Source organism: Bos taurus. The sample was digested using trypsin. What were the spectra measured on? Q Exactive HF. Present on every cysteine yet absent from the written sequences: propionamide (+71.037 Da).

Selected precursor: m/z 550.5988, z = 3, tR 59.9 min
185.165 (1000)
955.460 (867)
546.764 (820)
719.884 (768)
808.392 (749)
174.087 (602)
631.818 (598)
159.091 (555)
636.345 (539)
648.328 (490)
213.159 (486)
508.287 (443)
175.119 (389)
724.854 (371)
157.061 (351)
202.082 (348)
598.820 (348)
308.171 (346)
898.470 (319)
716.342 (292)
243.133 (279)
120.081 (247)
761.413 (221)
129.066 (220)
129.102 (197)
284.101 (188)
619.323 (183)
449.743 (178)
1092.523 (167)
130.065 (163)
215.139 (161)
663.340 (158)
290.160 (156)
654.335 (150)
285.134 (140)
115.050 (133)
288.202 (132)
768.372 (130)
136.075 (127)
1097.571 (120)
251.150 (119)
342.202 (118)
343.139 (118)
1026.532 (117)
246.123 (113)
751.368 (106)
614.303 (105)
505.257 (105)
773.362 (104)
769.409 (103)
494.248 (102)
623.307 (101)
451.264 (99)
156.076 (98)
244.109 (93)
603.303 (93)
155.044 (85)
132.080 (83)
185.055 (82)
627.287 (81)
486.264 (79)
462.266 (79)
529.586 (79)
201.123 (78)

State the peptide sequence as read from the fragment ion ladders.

Given a precursor m/z of 550.5988 and a charge of 3+, the neutral mass equals 1648.775 Da.

Start at 19.018 (water plus a proton) and follow the y series from the C-terminus:
y1 175.119: +156.101 = R
y2 288.202: +113.083 = L/I
y3 451.264: +163.062 = Y
y4 508.287: +57.023 = G
y5 636.345: +128.058 = Q
y6 751.368: +115.023 = D
y7 808.392: +57.024 = G
y8 955.460: +147.068 = F
y9 1092.523: +137.063 = H
From the last y ion up to MH+: 557.26 = an open gap

What the steps support is <gap 557.26>HFGDQGYLR; they leave the rest open. L is written for L/I.

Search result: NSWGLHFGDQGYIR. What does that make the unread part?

- NSWGL: calculated 557.260, observed 557.26
Total: 1648.775 Da calculated, 1648.775 Da from the precursor.

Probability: 99%
Explained peaks: 120.081 -> F immonium | 136.075 -> Y immonium | 159.091 -> W immonium | 174.087 -> a(2) | 175.119 -> y(1) | 185.055 -> b(2)-NH3 | 202.082 -> b(2) | 244.109 -> WG internal | 251.150 -> LH internal | 285.134 -> HF internal | 288.202 -> y(2) | 308.171 -> GLH internal | 451.264 -> y(3) | 494.248 -> WGLH internal | 508.287 -> y(4) | 546.764 -> y(9)++ | 603.303 -> y(10)++ | 619.323 -> y(5)-NH3 | 623.307 -> y(11)-NH3++ | 631.818 -> y(11)++ | 636.345 -> y(5) | 716.342 -> y(12)-NH3++ | 724.854 -> y(12)++ | 751.368 -> y(6) | 768.372 -> y(13)++ | 808.392 -> y(7) | 955.460 -> y(8) | 1092.523 -> y(9)
Another precursor seems to contribute: LVLEVAQHLGESTVR (3+, m/z 550.98): 213.159 -> b(2) | 462.266 -> y(4) | 648.328 -> y(6) | 761.413 -> y(7) | 898.470 -> y(8) | 1026.532 -> y(9) | 1097.571 -> y(10)